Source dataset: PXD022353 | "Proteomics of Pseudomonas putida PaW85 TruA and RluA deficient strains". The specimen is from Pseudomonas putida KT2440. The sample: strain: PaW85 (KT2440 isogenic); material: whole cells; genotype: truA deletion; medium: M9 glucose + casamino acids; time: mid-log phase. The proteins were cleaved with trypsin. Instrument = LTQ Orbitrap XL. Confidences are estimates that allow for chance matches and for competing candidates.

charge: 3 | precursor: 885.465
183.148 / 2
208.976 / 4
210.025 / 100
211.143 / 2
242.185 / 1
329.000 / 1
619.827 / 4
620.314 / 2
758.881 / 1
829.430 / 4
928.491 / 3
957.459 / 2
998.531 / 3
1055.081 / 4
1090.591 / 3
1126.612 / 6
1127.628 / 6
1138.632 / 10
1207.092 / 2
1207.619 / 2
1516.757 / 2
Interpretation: LKVNAAFHSFGGGTEPIVFYC[+57.0215]VIK, toss-up
Neutral mass: 2653.373 Da
Matched peaks:
b2	242.185
b15^2+	758.881
y6	829.430
y7	928.491
y9	1138.632
y22^2+	1207.092
b15	1516.757